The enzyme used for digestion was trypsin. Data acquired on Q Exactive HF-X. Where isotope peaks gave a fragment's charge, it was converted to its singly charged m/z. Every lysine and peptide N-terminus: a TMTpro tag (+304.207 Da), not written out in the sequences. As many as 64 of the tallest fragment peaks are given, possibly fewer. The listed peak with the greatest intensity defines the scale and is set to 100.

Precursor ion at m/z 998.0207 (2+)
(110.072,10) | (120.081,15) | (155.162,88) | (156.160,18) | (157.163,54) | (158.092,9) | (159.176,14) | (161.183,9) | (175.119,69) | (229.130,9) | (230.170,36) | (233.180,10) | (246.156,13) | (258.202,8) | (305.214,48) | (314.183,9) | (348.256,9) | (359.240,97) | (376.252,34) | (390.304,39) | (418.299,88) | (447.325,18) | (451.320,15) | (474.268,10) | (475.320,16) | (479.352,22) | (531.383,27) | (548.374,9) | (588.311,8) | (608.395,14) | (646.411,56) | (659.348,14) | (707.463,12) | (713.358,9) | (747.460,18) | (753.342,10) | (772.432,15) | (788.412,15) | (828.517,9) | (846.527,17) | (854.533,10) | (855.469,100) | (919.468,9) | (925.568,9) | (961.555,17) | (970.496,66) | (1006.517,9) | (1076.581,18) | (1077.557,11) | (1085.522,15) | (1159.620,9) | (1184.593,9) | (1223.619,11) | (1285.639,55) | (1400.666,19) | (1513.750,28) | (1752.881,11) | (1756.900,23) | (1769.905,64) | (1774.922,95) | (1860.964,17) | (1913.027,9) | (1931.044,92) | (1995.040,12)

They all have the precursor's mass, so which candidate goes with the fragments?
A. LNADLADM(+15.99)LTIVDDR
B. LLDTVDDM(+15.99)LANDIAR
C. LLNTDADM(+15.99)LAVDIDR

The answer is B. The b and y ion matches total 2 for A, 16 for B and 3 for C.

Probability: 99%
Assignments: y1 (175.119), y2 (246.156), y3 (359.240), y4 (474.268), y5 (588.311), y6 (659.348), y7 (772.432), y8 (919.468), b1 (418.299), b2 (531.383), b3 (646.411), b4 (747.460), b5 (846.527), b6 (961.555), b7 (1076.581), b8 (1223.619), y1-NH3 (158.092), y2-NH3 (229.130), y8-CH4SO (855.469), y9-CH4SO (970.496), y10-CH4SO (1085.522), y11-CH4SO (1184.593), y12-CH4SO (1285.639), y13-CH4SO (1400.666), y14-CH4SO (1513.750), b5-H2O (828.517), b8-CH4SO (1159.620), a1 (390.304), p (1995.040), tag ion (305.214)